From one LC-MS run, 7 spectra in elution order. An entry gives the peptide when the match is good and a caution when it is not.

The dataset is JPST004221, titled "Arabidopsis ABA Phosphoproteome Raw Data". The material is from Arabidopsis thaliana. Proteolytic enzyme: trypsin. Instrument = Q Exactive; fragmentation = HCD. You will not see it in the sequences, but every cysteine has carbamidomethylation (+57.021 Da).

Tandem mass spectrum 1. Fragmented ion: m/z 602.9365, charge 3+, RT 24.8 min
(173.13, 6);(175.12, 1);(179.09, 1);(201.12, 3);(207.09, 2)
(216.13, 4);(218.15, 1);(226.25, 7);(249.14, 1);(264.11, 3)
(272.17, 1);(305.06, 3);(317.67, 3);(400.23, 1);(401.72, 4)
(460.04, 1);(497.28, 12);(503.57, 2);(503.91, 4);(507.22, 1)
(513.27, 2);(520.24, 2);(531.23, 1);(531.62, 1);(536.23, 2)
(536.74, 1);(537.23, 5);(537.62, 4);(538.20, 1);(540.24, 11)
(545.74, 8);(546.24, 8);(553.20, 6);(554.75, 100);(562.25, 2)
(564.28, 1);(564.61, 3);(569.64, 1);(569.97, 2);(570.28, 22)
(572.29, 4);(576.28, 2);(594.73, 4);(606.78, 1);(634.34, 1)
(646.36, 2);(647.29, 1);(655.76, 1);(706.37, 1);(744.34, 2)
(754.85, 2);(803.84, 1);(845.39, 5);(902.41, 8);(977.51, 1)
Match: TVSKS(ph)TPGS(ph)PAHPPGAR (tentative); TVSKST(ph)PGS(ph)PAHPPGAR (tentative)
The site of the modification is ambiguous.
Annotation for the leading candidate: a2 173.13, y1 175.12, b2 201.12, y5^2 249.14, y6^2 317.67, y4 400.23, y8^2 401.72, y5 497.28, y14^3 507.22, y11-H3PO4^2 513.27, y15^3 536.23, y11^2 562.25, parent-H3PO4^3 570.28, b12-H3PO4^2 606.78, y6 634.34, y13-H3PO4^2 647.29, b12^2 655.76, y15-H3PO4^2 754.85, y15^2 803.84

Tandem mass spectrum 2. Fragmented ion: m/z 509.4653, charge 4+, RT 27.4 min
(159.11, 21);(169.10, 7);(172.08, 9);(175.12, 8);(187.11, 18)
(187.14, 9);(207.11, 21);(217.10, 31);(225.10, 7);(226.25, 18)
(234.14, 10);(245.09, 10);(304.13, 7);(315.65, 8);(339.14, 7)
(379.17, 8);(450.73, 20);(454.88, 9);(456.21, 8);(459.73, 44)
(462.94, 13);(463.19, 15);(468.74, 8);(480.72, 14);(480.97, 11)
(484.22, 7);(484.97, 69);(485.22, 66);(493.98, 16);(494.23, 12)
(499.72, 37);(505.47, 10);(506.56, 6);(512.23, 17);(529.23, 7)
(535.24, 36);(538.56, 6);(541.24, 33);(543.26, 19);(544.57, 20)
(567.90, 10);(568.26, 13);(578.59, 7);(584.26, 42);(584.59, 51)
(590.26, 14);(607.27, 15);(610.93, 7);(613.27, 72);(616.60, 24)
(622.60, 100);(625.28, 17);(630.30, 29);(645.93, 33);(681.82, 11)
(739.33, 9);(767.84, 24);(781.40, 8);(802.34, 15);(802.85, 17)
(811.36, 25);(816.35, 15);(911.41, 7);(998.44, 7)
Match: VSFS(ph)GDLNHSGSHSGSHSR (tentative); VS(ph)FSGDLNHSGSHSGSHSR (tentative)
The site of the modification is ambiguous.
Annotation for the leading candidate: a2 159.11, b2-H2O 169.10, y1 175.12, b2 187.11, y6^2 315.65, int(NHS) 339.14, y11^3 379.17, y13^3 454.88, y9^2 456.21, y17^4 462.94, y17^4 13C 463.19, parent-H3PO4^4 484.97, parent-H3PO4^4 13C 485.22, y10^2 499.72, y15^3 512.23, y5 543.26, y16^3 567.90, y11^2 568.26, y6-NH3 613.27, y12^2 625.28, y6 630.30, y18^3 645.93, y13^2 681.82, y14^2 739.33, y15^2 767.84, y16-H3PO4^2 802.34, y16-H3PO4^2 13C 802.85, y9 911.41, y10 998.44

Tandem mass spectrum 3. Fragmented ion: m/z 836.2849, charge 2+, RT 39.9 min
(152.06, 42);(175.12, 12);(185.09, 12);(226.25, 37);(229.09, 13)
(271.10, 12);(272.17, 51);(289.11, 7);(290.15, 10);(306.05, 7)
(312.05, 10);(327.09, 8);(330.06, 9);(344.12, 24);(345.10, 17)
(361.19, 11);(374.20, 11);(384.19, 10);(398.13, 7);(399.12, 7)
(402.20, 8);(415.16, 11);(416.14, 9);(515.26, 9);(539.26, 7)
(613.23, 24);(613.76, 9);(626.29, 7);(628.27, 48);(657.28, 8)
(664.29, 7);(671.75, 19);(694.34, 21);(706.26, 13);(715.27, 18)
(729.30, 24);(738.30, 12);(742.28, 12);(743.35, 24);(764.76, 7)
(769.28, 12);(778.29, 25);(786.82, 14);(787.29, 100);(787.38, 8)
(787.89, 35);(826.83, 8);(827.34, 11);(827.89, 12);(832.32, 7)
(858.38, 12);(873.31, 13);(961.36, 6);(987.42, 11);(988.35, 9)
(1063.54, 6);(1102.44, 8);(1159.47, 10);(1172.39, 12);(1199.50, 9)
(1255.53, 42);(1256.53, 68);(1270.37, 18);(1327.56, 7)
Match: GSSGIS(ph)DDMESSS(ph)PR (good); GSSGIS(ph)DDMES(ph)SSPR (speculative)
The site of the modification is ambiguous.
Annotation for the leading candidate: y1 175.12, b4-H2O 271.10, y2 272.17, b4 289.11, a5 374.20, b5-H2O 384.19, b5 402.20, y5-H3PO4 515.26, y5 613.23, y12-H3PO4^2 671.75, y13-H3PO4^2 715.27, y6 742.28, parent-H3PO4^2 787.29, b9-H3PO4 832.32, y7 873.31, b10-H3PO4 961.36, y8 988.35, y10-H3PO4 1172.39, y10 1270.37

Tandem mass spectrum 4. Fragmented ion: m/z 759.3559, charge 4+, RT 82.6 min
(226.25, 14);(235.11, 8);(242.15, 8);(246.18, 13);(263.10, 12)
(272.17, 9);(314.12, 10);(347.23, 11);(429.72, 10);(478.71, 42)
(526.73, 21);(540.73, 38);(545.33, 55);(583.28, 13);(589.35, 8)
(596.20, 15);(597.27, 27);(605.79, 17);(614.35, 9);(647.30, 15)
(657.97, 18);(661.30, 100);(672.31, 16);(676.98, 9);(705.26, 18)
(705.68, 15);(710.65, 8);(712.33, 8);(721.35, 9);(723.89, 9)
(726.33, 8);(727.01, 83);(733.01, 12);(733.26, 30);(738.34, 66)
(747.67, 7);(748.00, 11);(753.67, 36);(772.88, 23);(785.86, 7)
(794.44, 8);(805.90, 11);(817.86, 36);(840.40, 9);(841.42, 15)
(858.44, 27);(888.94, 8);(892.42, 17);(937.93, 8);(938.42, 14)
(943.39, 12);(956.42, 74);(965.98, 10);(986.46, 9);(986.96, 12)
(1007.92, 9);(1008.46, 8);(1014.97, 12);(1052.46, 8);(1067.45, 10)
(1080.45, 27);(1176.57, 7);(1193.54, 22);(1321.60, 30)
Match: TSQSIASLAM(ox)GPPS(ph)PSLHPSM(ox)QPSSSALR (tentative)
Annotation: y18^3 657.97, y19^3 676.98, y27^4 712.33, y15^2 805.90, y17-H3PO4^2 888.94, y17^2 937.93, y19-H3PO4^2 965.98, y18^2 986.46, y18^2 13C 986.96, y19^2 1014.97, y11 1176.57

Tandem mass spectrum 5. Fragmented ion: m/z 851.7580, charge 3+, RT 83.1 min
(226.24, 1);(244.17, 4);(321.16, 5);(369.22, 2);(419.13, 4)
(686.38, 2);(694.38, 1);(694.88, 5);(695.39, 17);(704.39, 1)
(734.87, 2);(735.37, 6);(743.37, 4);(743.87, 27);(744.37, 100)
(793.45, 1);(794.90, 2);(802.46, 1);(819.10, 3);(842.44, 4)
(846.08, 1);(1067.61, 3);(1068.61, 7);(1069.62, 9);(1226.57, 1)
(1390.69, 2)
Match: QRAEALAALTSAFNSSPSSKS(ph)PPR (speculative); QRAEALAALTSAFNSS(ph)PSSKSPPR (speculative); QRAEALAALTSAFNSSPSS(ph)KSPPR (speculative); QRAEALAALTSAFNSSPS(ph)SKSPPR (speculative)
The site of the modification is ambiguous.
Annotation for the leading candidate: y3 369.22, b8-H2O 793.45, parent-H3PO4^3 819.10, parent-NH3^3 846.08

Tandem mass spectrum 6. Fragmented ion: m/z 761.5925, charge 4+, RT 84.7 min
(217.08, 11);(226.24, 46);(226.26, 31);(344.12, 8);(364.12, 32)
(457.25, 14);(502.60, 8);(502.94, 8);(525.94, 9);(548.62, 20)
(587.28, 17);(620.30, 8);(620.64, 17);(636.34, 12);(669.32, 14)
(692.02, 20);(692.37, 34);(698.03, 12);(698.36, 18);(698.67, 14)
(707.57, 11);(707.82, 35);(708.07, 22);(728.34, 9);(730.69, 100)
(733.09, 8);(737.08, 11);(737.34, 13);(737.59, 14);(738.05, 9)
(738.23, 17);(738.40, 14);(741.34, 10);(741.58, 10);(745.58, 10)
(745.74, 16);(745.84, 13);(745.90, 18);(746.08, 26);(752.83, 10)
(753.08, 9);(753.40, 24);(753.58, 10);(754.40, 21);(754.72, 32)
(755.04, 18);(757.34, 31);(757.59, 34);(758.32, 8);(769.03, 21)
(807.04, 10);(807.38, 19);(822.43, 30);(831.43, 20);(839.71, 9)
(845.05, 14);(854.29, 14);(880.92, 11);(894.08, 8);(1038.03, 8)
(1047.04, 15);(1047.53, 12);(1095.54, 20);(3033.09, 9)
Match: TDM(ox)FNNDPSFVSS(ph)PHSTGIPGSMRPLR (fair); TDM(ox)FNNDPSFVS(ph)SPHSTGIPGSMRPLR (speculative)
The site of the modification is ambiguous.
Annotation for the leading candidate: b2 217.08, int(NND) 344.12, b3 364.12, y8^2 457.25, y14^3 502.60, y14^3 13C 502.94, y16^3 587.28, y17^3 620.30, y17^3 13C 620.64, y12^2 636.34, y18^3 669.32, y25^4 707.57, y25^4 13C 707.82, y25^4 13C2 708.07, y20^3 730.69, y14^2 753.40, parent-NH3^4 757.34, parent-NH3^4 13C 757.59, y21^3 769.03, y22^3 807.04, y22^3 13C 807.38, y16-H3PO4^2 831.43, y23^3 845.05, b7 854.29, y24^3 894.08, y20^2 1095.54

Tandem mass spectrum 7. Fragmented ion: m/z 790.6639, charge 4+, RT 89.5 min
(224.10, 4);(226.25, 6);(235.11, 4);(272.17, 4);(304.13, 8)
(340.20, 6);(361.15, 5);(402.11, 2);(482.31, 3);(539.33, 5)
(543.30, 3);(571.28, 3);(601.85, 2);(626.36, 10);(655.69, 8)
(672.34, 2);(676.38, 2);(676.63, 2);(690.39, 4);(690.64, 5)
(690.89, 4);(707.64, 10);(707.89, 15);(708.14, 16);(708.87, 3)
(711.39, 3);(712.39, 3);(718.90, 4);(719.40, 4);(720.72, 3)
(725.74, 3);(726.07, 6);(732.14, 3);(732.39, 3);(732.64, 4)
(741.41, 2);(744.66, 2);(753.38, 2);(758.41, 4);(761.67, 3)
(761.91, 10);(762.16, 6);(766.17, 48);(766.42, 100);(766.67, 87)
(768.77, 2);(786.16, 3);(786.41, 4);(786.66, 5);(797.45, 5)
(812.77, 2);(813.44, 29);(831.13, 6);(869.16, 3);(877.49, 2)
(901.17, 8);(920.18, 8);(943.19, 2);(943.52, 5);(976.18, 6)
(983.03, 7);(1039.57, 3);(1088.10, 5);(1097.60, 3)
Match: SFS(ph)GPLTSKPLPNKPLSTTSHLYSGPIPR (fair); S(ph)FSGPLTSKPLPNKPLSTTSHLYSGPIPR (speculative)
The site of the modification is ambiguous.
Annotation for the leading candidate: b2 235.11, y2 272.17, b3-H3PO4 304.13, int(PNK) 340.20, b4-H3PO4 361.15, b3 402.11, y4 482.31, y5 539.33, b6-H3PO4 571.28, y6 626.36, y18^3 655.69, b7-H3PO4 672.34, y26^4 690.39, y26^4 13C 690.64, y26^4 13C2 690.89, b14-H3PO4^2 718.90, b14-H3PO4^2 13C 719.40, y20^3 725.74, y20^3 13C 726.07, y27^4 732.14, y27^4 13C 732.39, y27^4 13C2 732.64, b21^3 753.38, parent-H3PO4^4 766.17, parent-H3PO4^4 13C 766.42, parent-H3PO4^4 13C2 766.67, parent-H2O^4 786.16, parent-NH3^4 786.41, parent-NH3^4 13C 786.66, y22^3 797.45, y15^2 813.44, y23^3 831.13, y16^2 877.49, y25^3 901.17, y26^3 920.18, y18^2 983.03, y9 1039.57, y20^2 1088.10, b11-H3PO4 1097.60